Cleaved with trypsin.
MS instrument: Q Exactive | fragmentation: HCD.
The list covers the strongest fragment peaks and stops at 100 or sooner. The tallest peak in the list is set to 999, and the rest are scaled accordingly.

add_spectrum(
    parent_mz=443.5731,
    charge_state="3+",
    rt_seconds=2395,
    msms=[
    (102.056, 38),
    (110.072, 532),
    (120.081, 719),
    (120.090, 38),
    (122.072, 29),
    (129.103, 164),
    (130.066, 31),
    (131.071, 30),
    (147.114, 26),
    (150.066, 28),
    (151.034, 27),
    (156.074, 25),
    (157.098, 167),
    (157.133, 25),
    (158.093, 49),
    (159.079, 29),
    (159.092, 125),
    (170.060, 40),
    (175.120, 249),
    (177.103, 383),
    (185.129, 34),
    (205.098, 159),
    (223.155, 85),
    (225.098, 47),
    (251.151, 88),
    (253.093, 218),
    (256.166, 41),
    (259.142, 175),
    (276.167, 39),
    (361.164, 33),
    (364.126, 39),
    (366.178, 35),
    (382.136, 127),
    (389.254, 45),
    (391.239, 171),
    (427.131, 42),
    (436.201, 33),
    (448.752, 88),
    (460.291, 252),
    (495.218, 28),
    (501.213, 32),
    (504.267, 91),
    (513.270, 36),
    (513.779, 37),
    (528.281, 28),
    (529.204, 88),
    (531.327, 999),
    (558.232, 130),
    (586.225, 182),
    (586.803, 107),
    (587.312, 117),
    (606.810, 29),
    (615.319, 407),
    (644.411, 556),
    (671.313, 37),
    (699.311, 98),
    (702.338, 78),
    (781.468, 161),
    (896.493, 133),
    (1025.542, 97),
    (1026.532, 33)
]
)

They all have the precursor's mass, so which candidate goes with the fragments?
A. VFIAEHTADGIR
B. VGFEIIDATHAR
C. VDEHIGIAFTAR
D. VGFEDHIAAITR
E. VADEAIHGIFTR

VGFEDHIAAITR, candidate D. Matches (b and y ions) = 2 for A, 8 for B, 2 for C, 15 for D and 3 for E.

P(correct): 0.99
Labelled peaks: [(531.327, "y5"), (120.081, "immonium F"), (644.411, "y6"), (110.072, "immonium H"), (615.319, "y11++"), (177.103, "internal GF-CO"), (460.291, "y4"), (175.120, "y1"), (253.093, "internal DH"), (259.142, "y2-NH3"), (391.239, "y7++"), (157.098, "b2"), (129.103, "a2"), (781.468, "y7"), (205.098, "internal GF"), (896.493, "y8"), (382.136, "internal EDH"), (586.803, "y10++"), (1025.542, "y9"), (504.267, "y9-H2O++"), (529.204, "internal FEDH"), (251.151, "internal HI"), (448.752, "y8++"), (223.155, "internal HI-CO"), (158.093, "y1-NH3"), (225.098, "internal DH-CO"), (389.254, "y3"), (256.166, "internal IAA"), (364.126, "internal EDH-H2O"), (276.167, "y2"), (102.056, "immonium E"), (513.270, "y9++"), (366.178, "internal DHI"), (185.129, "internal IA"), (606.810, "y11-NH3++"), (495.218, "internal EDHI"), (157.133, "internal IA-CO")]